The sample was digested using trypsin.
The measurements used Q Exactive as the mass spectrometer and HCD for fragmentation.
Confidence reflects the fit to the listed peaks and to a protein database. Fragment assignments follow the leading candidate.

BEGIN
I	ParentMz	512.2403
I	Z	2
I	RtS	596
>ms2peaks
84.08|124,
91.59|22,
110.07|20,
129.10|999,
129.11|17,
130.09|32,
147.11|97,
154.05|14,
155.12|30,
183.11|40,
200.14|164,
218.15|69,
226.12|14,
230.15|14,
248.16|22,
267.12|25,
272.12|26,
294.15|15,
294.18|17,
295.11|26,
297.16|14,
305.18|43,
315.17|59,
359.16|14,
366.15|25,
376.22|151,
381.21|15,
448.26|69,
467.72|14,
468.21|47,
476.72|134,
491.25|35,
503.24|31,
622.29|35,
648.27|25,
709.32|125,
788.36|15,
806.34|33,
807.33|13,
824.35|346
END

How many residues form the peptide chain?
10 residues.

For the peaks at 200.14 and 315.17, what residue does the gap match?
Gap of 115.03 observed, consistent with residue mass 115.03 for aspartate (D).

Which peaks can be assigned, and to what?
84.08 [imm K-NH3], 129.10 [y(1)-H2O], 130.09 [y(1)-NH3], 147.11 [y(1)], 183.11 [b(2)-NH3], 200.14 [b(2)], 230.15 [y(2)-H2O], 248.16 [y(2)], 297.16 [b(3)-H2O], 305.18 [y(3)], 315.17 [b(3)], 376.22 [y(4)], 467.72 [y(9)-H2O^2+], 468.21 [y(9)-NH3^2+], 476.72 [y(9)^2+], 491.25 [y(5)], 503.24 [prec-H2O^2+], 622.29 [y(6)], 648.27 [b(6)], 709.32 [y(7)], 806.34 [y(8)-H2O], 807.33 [y(8)-NH3], 824.35 [y(8)]

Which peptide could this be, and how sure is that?
AKDSMDAGTK (fairly high, 90%)

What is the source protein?
Protein FAM136A (Fam136a, Q9CR98), residues 90 to 99.

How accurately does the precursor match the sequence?
From the calculated m/z, 512.2424, an error of -4.1 ppm follows.

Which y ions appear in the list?
y1, y2, y3, y4, y5, y6, y7, y8 and y9.